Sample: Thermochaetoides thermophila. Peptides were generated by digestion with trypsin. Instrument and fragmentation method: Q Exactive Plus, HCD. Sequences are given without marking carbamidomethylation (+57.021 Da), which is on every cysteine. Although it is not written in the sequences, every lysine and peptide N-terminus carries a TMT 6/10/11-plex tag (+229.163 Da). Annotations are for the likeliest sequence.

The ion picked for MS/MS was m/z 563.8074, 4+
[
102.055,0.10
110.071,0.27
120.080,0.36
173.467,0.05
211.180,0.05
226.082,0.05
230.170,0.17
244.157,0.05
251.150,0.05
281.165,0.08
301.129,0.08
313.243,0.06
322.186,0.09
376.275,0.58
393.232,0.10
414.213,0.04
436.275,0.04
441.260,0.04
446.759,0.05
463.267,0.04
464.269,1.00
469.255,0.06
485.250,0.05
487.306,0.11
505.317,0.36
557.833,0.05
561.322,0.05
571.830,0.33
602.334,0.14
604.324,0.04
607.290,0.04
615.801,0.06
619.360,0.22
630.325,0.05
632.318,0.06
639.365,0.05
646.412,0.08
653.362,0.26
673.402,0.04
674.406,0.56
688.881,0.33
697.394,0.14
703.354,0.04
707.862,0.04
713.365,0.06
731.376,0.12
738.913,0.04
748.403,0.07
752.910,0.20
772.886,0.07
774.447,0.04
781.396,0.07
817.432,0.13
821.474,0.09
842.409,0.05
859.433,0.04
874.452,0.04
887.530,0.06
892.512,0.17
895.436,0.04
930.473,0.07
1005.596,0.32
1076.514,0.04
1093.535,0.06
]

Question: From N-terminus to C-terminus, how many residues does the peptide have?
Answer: The peptide has 15 residues.

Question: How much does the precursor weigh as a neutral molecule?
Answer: From (m/z − 1.00728) × 4 we get 2251.200 Da.

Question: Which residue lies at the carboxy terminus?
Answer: K (lysine).

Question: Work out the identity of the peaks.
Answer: immonium E = 102.055; immonium H = 110.071; immonium F = 120.080; intact tag = 230.170; y2-18^2 = 244.157; internal-LH = 251.150; internal-HY = 301.129; internal-ALH = 322.186; y1 = 376.275; b1 = 393.232; internal-LHY = 414.213; a2 = 436.275; b2 = 464.269; internal-FALH = 469.255; internal-ALHY = 485.250; y2-18 = 487.306; y2 = 505.317; b3 = 561.322; b8^2 = 571.830; y3-17 = 602.334; y8-17^2 = 615.801; y3 = 619.360; a4 = 646.412; b9^2 = 653.362; b4 = 674.406; b10^2 = 688.881; y10-17^2 = 707.862; y4-17 = 731.376; y4 = 748.403; b11^2 = 752.910; y11-17^2 = 781.396; b12^2 = 817.432; b5 = 821.474; y5-17 = 859.433; b13^2 = 874.452; b6 = 892.512; y6-17 = 930.473; b7 = 1005.596; y7-17 = 1093.535

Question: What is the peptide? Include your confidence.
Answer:
  YAPLFALHYAQENEK (confidence 0.99)